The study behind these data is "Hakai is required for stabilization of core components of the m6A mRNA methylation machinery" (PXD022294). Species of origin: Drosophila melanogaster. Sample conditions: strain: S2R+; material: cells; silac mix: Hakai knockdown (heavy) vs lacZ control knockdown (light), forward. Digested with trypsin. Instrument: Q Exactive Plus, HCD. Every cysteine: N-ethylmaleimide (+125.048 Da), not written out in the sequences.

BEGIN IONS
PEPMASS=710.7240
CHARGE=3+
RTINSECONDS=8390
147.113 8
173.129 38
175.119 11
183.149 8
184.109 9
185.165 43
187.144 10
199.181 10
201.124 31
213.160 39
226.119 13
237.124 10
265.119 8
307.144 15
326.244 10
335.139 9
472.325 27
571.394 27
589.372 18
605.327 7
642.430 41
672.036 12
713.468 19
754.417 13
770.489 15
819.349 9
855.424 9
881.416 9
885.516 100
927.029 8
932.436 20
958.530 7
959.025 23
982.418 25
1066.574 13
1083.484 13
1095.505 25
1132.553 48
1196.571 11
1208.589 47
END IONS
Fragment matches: {"175.119": "y1 +R", "472.325": "y4 +ALL", "571.394": "y5 +V", "642.430": "y6 +A", "713.468": "y7 +A", "770.489": "y8 +G", "885.516": "y9 +N(deam)", "201.124": "b2 +SL", "589.372": "b5 +LKF", "1132.553": "b10", "173.129": "a2"}
Top hit: SLLKFPSDEDLN(deam)GAAVALLR, probability 99%
Modified residues: deamidation on N12 | Calculated monoisotopic mass: 2129.1368 Da | Intensity explained: 46% | Backbone bonds with an ion: 10 of 19 | Source protein: procollagen-proline 4-dioxygenase (PH4alphaEFB, Q9VA69) | Measured neutral mass: 2129.150 Da | Order not fixed by the main ion series: S1-L2, L3-F5, P6-D10, A17-L19